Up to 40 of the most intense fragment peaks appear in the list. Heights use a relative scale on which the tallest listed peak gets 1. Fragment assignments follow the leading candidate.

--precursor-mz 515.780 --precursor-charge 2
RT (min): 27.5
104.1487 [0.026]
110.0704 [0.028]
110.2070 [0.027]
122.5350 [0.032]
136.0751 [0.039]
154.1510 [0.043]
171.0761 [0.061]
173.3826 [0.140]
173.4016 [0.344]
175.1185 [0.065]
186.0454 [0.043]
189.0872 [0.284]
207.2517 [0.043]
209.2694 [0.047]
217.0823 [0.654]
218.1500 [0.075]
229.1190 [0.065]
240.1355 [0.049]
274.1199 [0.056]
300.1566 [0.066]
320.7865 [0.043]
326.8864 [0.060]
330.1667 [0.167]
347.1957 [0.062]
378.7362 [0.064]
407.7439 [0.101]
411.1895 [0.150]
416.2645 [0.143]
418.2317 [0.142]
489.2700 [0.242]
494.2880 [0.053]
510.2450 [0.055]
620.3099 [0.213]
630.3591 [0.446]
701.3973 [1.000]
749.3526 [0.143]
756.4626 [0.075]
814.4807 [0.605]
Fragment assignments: 701.3973 (y6+) | 217.0823 (b2+) | 814.4807 (y7+) | 630.3591 (y5+) | 189.0872 (a2+) | 330.1667 (b3+) | 416.2645 (y3+) | 407.7439 (y7++) | 300.1566 (internal IAD) | 175.1185 (y1+)
Hits: {"SEIADVIQR": "99%"}
Elemental formula: C43H75N13O16 | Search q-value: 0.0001 | Organism: Ferrimicrobium acidiphilum | Order not fixed by the main ion series: S1-E2, D5-V6, I7-Q8

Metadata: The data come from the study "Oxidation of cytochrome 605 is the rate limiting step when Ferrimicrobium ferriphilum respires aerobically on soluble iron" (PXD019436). Sample origin: Ferrimicrobium acidiphilum DSM 19497. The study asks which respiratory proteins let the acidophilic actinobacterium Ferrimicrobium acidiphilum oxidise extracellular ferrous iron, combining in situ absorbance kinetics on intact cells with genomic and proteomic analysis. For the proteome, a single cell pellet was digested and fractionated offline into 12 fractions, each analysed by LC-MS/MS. Digested with trypsin. Peptides were fragmented with HCD and the spectra were recorded on Orbitrap Fusion.